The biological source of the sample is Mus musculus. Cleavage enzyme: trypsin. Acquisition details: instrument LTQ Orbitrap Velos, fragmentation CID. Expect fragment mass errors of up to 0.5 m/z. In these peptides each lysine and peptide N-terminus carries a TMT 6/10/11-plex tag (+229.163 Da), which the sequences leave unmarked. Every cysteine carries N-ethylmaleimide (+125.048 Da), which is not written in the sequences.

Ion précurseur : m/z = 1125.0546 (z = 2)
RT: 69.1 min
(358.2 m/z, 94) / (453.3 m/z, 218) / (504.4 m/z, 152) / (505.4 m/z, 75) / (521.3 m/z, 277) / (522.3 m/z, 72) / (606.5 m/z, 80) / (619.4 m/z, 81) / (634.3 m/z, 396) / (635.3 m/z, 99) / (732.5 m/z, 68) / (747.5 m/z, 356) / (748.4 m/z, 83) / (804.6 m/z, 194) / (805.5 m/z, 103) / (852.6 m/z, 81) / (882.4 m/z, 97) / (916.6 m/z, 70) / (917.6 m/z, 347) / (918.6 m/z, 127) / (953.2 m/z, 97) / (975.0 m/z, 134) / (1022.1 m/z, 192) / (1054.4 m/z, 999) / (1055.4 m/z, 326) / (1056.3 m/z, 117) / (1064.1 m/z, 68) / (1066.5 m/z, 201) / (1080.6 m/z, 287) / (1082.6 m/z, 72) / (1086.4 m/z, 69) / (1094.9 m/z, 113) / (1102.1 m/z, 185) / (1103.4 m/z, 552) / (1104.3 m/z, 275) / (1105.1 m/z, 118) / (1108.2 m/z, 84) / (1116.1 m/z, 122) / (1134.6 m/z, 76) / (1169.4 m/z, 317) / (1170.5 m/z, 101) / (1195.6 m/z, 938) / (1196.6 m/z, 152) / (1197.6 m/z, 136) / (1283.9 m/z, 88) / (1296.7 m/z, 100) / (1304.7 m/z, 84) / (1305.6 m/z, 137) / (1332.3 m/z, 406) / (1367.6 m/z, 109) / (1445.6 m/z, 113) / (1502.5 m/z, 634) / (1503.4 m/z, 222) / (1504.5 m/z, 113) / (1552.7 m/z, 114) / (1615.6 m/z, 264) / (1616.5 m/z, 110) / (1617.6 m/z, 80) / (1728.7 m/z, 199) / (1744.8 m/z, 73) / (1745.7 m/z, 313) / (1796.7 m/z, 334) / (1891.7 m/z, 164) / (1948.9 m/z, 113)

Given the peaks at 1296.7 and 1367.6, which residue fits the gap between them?
The observed gap, 70.9, agrees with the residue mass of alanine (A), 71.0.

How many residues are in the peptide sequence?
Residue count: 17.

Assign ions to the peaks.
| m/z | ion |
|---|---|
| 453.3 | y3 |
| 882.4 | y7 |
| 953.2 | y8 |
| 1054.4 | y9 |
| 1169.4 | y10 |
| 1332.3 | y11 |
| 1445.6 | y12 |
| 1502.5 | y13 |
| 1615.6 | y14 |
| 1728.7 | y15 |
| 1891.7 | y16 |
| 358.2 | b1 |
| 521.3 | b2 |
| 634.3 | b3 |
| 747.5 | b4 |
| 804.6 | b5 |
| 917.6 | b6 |
| 1080.6 | b7 |
| 1195.6 | b8 |
| 1296.7 | b9 |
| 1367.6 | b10 |
| 1552.7 | b12 |
| 1796.7 | b14 |
| 606.5 | a3 |
| 1116.1 | precursor-H2O²⁺ |
| 522.3 | b2+i |
| 635.3 | b3+i |
| 748.4 | b4+i |
| 805.5 | b5+i |
| 918.6 | b6+i |
| 1055.4 | y9+i |
| 1170.5 | y10+i |
| 1196.6 | b8+i |
| 1503.4 | y13+i |
| 1616.5 | y14+i |

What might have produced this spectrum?
QYLLGLYDTAGQEDYDR, almost certain

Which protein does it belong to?
Rho-related GTP-binding protein RhoQ (Rhoq, Q8R527), residues 56 to 72.